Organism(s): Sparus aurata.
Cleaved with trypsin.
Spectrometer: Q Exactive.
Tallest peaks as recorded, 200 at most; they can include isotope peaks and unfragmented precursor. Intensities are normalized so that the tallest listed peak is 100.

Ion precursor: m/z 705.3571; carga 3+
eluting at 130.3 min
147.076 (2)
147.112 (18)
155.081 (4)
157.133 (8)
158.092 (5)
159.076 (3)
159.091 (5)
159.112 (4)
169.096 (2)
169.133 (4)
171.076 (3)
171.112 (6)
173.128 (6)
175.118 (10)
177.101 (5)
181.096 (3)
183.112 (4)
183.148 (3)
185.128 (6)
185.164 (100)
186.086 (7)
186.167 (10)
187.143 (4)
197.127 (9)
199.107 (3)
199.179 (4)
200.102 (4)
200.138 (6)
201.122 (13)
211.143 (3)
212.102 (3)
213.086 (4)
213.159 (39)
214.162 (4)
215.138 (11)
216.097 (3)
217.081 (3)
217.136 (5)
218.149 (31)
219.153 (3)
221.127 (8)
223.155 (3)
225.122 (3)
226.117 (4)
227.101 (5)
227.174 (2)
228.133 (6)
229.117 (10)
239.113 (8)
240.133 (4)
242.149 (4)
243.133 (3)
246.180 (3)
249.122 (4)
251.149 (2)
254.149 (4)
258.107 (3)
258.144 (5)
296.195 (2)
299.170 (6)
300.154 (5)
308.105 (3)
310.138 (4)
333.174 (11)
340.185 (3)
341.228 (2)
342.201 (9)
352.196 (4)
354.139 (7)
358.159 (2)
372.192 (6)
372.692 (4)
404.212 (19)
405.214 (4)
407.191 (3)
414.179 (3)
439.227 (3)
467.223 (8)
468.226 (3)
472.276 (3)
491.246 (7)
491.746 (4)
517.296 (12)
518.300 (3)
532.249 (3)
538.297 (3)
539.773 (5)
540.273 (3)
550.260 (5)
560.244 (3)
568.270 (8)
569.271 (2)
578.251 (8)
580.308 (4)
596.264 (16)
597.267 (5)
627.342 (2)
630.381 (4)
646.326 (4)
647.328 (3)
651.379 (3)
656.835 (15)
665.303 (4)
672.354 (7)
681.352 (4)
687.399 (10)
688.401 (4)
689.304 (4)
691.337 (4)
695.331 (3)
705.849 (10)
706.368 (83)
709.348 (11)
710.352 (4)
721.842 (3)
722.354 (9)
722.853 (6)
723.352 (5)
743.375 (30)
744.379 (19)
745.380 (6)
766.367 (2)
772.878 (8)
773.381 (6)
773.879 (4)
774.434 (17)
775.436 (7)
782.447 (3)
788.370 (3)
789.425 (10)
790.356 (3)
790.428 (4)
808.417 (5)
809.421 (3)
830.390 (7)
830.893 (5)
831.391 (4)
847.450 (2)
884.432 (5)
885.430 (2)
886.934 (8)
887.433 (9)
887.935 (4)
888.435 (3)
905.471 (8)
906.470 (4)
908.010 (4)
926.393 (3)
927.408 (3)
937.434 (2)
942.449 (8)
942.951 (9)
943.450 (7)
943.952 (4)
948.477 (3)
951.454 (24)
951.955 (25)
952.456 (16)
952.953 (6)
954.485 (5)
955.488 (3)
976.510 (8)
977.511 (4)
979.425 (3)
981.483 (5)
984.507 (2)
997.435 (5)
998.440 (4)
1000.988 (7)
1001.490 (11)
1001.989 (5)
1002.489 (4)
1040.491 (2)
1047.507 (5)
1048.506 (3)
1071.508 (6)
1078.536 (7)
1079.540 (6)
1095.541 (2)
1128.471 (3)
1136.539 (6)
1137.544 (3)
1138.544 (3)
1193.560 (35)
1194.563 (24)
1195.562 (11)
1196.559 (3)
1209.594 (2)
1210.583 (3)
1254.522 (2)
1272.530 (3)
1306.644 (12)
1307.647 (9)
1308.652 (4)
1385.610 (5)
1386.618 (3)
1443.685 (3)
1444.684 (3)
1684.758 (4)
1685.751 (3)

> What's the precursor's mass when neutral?
2113.049 Da, the result of (m/z minus 1.00728) times 3.

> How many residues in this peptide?
20 amino acid residues.

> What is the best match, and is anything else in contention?
IVEIDTHIGC(cam)AMSGLIADAK
How sure: very strong
Competing matches: none

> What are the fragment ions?
185.164 a2, 213.159 b2, 1193.560 y12, 218.149 y2, 951.955 y18++ iso1, 951.454 y18++, 1194.563 y12 iso1, 404.212 y4, 147.112 y1, 774.434 y8, 952.456 y18++ iso2, 201.122 y2-NH3, 517.296 y5, 1306.644 y13, 1001.490 y19++ iso1, 1195.562 y12 iso2, 215.138 EI-CO internal, 333.174 y3, 229.117 VE internal, 687.399 y7, 186.167 a2 iso1, 887.433 y17++ iso1, 1307.647 y13 iso1, 942.951 y18-H2O++ iso1, 722.354 y14++, 342.201 b3, 157.133 IA-CO internal, 905.471 y9, 942.449 y18-H2O++, 772.878 y15++, 467.223 IDTH internal, 886.934 y17++, 976.510 y10, 239.113 TH internal, 830.390 y16++, 354.139 DTH internal, 943.450 y18-H2O++ iso2, 775.436 y8 iso1, 1000.988 y19++, 952.953 y18++ iso3, 171.112 IG internal, 773.381 y15++ iso1, 722.853 y14++ iso1, 200.138 y2-H2O, 185.128 IA internal, 1136.539 y11, 1001.989 y19++ iso2, 258.144 SGL internal, 723.352 y14++ iso2, 300.154 IAD internal, 830.893 y16++ iso1, 808.417 b7, 1308.652 y13 iso2, 887.935 y17++ iso2, 352.196 THI internal, 906.470 y9 iso1, 630.381 y6, 977.511 y10 iso1, 831.391 y16++ iso2, 199.179 LI-CO internal, 1002.489 y19++ iso3, 773.879 y15++ iso2, 214.162 b2 iso1, 405.214 y4 iso1, 240.133 SGL-H2O internal, 943.952 y18-H2O++ iso3, 688.401 y7 iso1, 518.300 y5 iso1, 219.153 y2 iso1, 243.133 EI internal, 1137.544 y11 iso1, 223.155 HI-CO internal, 1138.544 y11 iso2, 809.421 b7 iso1, 888.435 y17++ iso3, 217.081 DT internal, 468.226 IDTH internal iso1, 1196.559 y12 iso3, 225.122 EI-H2O internal, 258.107 ADA internal, 1209.594 b11, 251.149 HI internal, 227.174 LI internal, 358.159 EID internal